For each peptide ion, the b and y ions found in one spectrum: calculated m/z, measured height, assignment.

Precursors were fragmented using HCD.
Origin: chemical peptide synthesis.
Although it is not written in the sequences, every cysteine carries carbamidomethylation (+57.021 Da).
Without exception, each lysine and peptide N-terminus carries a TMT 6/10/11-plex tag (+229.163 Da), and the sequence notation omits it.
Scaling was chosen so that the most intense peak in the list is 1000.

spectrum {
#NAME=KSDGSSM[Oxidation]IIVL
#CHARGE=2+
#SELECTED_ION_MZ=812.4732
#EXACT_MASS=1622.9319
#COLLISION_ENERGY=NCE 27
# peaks
* (231.170, 30) y2
* (344.254, 10) y3
* (584.308, 130) b7 2+
* (640.850, 450) b8 2+
* (697.392, 1000) b9 2+
* (746.926, 850) b10 2+
* (789.487, 40) b3
* (1167.608, 10) b7
* (1280.692, 20) b8
* (1393.776, 10) b9
}

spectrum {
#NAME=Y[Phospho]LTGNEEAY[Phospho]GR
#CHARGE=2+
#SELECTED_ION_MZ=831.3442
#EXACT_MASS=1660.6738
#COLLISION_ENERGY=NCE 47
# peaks
* (175.119, 1000) y1
* (232.140, 270) y2
* (473.200, 860) b1
* (475.170, 130) y3
* (546.207, 320) y4
* (586.284, 220) b2
* (675.250, 40) y5
* (687.332, 200) b3
* (744.353, 110) b4
* (804.292, 50) y6
* (858.396, 240) b5
* (975.357, 50) y8
* (987.439, 110) b6
* (1076.404, 50) y9
* (1116.481, 60) b7
}

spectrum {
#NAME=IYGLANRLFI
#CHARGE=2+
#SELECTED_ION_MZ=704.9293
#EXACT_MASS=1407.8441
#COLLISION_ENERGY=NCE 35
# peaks
* (132.102, 20) y1
* (279.170, 220) y2
* (343.254, 1000) b1
* (506.318, 270) b2
* (509.306, 620) b7 2+
* (548.355, 40) y4
* (563.339, 220) b3
* (565.848, 140) b8 2+
* (639.382, 220) b9 2+
* (662.398, 40) y5
* (676.423, 480) b4
* (733.436, 90) y6
* (747.460, 320) b5
* (846.520, 40) y7
* (861.503, 100) b6
* (903.541, 230) y8
* (1066.604, 560) y9
}

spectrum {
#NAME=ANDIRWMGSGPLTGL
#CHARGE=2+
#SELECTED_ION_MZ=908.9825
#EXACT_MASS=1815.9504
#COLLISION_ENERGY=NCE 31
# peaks
* (290.171, 118) y3
* (301.207, 118) b1
* (415.250, 59) b2
* (500.308, 59) y5
* (530.277, 1000) b3
* (659.332, 118) b10 2+
* (707.859, 177) b11 2+
* (764.401, 529) b12 2+
* (799.462, 59) b5
* (814.924, 471) b13 2+
* (843.435, 294) b14 2+
* (1174.604, 59) y11
* (1287.688, 529) y12
* (1317.657, 59) b10
}

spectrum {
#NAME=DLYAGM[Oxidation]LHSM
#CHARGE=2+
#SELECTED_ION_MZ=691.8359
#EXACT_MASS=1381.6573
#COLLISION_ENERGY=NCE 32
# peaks
* (150.058, 10) y1
* (237.090, 50) y2
* (345.197, 140) b1
* (374.149, 450) y3
* (458.281, 130) b2
* (487.233, 50) y4
* (573.794, 340) b8 2+
* (617.310, 300) b9 2+
* (621.345, 320) b3
* (692.382, 520) b4
* (749.403, 810) b5
* (762.327, 30) y7
* (896.439, 1000) b6
* (1009.523, 850) b7
* (1038.475, 20) y9
}

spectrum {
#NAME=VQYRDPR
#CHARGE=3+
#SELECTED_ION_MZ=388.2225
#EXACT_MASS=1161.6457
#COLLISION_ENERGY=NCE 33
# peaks
* (175.119, 200) y1
* (272.172, 880) y2
* (329.239, 40) b1
* (388.734, 140) b4 2+
* (446.248, 1000) b5 2+
* (457.297, 70) b2
* (620.361, 30) b3
}

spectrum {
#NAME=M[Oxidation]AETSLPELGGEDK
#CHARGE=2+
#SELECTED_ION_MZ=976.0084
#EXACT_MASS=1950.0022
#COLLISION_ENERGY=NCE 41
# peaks
* (376.276, 1000) y1
* (377.206, 130) b1
* (448.243, 30) b2
* (491.303, 250) y2
* (537.287, 10) y8 2+
* (577.285, 90) b3
* (620.345, 70) y3
* (677.367, 150) y4
* (678.333, 50) b4
* (734.388, 300) y5
* (765.365, 60) b5
* (847.472, 200) y6
* (878.449, 10) b6
* (976.515, 40) y7
* (1073.568, 360) y8
* (1186.652, 40) y9
* (1273.684, 40) y10
* (1274.650, 10) b10
* (1374.731, 20) y11
}

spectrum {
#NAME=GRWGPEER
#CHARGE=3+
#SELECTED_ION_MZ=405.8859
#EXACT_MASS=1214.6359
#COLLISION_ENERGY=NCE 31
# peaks
* (175.119, 1000) y1
* (222.150, 140) b2 2+
* (265.632, 160) y4 2+
* (287.192, 40) b1
* (294.143, 60) y5 2+
* (304.162, 340) y2
* (343.700, 160) b4 2+
* (392.227, 60) b5 2+
* (433.204, 110) y3
* (456.748, 410) b6 2+
* (521.269, 290) b7 2+
* (530.257, 660) y4
* (587.278, 210) y5
* (773.358, 90) y6
}

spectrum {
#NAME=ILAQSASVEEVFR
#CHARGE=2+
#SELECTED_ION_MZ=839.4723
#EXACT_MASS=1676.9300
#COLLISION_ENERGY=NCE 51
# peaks
* (175.119, 740) y1
* (322.187, 140) y2
* (343.254, 1000) b1
* (421.256, 160) y3
* (456.338, 670) b2
* (527.375, 490) b3
* (550.298, 100) y4
* (655.434, 290) b4
* (679.341, 20) y5
* (742.466, 180) b5
* (778.409, 20) y6
* (813.503, 70) b6
* (900.535, 70) b7
* (936.479, 10) y8
* (1023.511, 20) y9
}

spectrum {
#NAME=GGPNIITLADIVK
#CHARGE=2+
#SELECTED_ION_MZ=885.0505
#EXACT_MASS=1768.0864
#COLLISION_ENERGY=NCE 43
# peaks
* (287.192, 280) b1
* (344.213, 370) b2
* (376.276, 820) y1
* (441.266, 30) b3
* (475.344, 340) y2
* (555.309, 1000) b4
* (588.428, 420) y3
* (668.393, 780) b5
* (703.455, 140) y4
* (774.492, 150) y5
* (781.477, 430) b6
* (882.525, 290) b7
* (887.576, 60) y6
* (988.624, 130) y7
* (995.609, 100) b8
* (1066.646, 70) b9
* (1101.708, 90) y8
* (1181.673, 330) b10
* (1294.757, 50) b11
}

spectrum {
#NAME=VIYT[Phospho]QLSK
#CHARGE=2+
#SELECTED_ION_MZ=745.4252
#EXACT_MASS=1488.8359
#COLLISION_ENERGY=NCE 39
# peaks
* (329.239, 1000) b1
* (376.276, 320) y1
* (442.323, 560) b2
* (463.308, 380) y2
* (576.392, 200) y3
* (605.386, 170) b3
* (704.450, 190) y4
}

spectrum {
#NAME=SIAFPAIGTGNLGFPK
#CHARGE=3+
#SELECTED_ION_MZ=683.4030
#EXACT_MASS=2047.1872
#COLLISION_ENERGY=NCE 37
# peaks
* (237.168, 60) y2 2+
* (317.202, 30) b1
* (376.276, 180) y1
* (430.286, 50) b2
* (473.328, 1000) y2
* (501.323, 190) b3
* (620.397, 140) y3
* (648.392, 520) b4
* (677.418, 420) y4
* (745.445, 20) b5
* (790.502, 60) y5
* (816.482, 500) b6
* (904.545, 30) y6
* (929.566, 210) b7
* (961.567, 20) y7
* (986.587, 80) b8
* (1087.635, 20) b9
* (1119.636, 20) y9
* (1144.656, 20) b10
* (1258.699, 20) b11
}